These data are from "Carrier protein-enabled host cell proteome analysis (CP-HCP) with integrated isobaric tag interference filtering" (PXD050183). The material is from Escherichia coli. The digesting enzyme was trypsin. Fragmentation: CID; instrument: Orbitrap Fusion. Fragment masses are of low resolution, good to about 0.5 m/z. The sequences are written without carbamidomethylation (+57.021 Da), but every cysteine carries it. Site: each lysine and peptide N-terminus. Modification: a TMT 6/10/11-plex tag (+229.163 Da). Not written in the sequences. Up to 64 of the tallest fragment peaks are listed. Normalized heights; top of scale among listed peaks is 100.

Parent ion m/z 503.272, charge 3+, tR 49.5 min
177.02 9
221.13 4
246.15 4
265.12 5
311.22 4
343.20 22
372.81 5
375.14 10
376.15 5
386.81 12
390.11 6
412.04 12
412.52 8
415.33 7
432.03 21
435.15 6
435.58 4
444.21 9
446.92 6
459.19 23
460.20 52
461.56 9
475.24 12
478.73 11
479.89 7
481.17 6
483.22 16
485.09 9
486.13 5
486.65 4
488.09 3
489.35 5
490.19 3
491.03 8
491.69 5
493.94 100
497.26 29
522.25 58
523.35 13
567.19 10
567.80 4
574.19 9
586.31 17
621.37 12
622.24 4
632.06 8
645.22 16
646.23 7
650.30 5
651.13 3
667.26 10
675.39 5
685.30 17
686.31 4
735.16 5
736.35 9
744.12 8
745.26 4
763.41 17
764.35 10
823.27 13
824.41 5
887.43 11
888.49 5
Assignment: AN[Deamidated]GLVSDVFEAR - fairly high, 85%
PTMs: deamidation on N2; Formula: C63[13C]4H107N16[15N]O22; Monoisotopic mass: 1506.7881 Da; Matched intensity: 49%; Protein match: Amidophosphoribosyltransferase (purF, P0AG16); Protein positions: 48-59; Observed mass: 1506.794 Da; Residues the ladder does not order: A1-L4, A11-R12
Identified fragments: 246.15 = y_2 | 375.14 = y_3 | 522.25 = y_4 | 621.37 = y_5 | 311.22 = y_5^2+ | 736.35 = y_6 | 823.27 = y_7 | 412.04 = y_7^2+ | 461.56 = y_8^2+ | 586.31 = b_4 | 685.30 = b_5 | 386.81 = b_6^2+ | 887.43 = b_7 | 444.21 = b_7^2+ | 493.94 = b_8^2+ | 567.19 = b_9^2+ | 497.26 = prec-H2O^3+ | 523.35 = y_4 isotope | 622.24 = y_5 isotope | 686.31 = b_5 isotope | 824.41 = y_7 isotope | 888.49 = b_7 isotope